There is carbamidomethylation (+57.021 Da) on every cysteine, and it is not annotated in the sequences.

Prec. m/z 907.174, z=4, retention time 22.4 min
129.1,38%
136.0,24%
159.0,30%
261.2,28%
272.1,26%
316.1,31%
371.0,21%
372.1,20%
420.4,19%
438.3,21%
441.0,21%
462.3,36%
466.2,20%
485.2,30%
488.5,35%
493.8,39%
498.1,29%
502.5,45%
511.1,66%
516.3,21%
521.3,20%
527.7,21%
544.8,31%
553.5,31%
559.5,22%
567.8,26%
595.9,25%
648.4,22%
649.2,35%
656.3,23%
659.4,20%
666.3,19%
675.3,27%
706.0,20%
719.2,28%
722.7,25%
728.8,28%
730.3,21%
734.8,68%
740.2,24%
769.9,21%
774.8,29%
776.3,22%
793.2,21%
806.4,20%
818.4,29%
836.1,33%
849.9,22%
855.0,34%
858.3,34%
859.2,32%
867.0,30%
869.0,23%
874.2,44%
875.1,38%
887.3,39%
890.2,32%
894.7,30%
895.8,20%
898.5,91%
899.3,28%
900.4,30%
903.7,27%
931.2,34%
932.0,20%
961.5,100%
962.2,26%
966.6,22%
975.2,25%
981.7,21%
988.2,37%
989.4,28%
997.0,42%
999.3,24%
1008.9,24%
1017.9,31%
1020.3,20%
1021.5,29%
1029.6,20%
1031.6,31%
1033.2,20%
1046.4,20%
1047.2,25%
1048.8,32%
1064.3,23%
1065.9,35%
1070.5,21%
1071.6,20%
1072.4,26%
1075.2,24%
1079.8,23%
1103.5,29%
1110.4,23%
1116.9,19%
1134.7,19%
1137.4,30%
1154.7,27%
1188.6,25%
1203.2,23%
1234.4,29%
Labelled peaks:
261.2,y2
649.2,y5
874.2,y16++
931.2,y17++
793.2,b7
1021.5,b9
1134.7,b10
567.8,b10++
129.1,y1-H2O
776.3,b7-NH3
136.0,imm(Y)
Peptide call: EPSHNNNNNIVMNSSINSGMTHPISSLSPYQNK (confidence 90%)
Explained intensity: 11%
Bond coverage: 7 of 32
Protein match: Replication protein A 70 kDa DNA-binding subunit (RPA1, Q24492)
Protein's organism: Drosophila melanogaster
Measured neutral mass: 3624.667 Da

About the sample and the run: Organisms in this study: Drosophila melanogaster and Homo sapiens. Proteolytic enzyme: trypsin. Spectra were acquired on Orbitrap Fusion. Fragment tolerance: 0.5 m/z.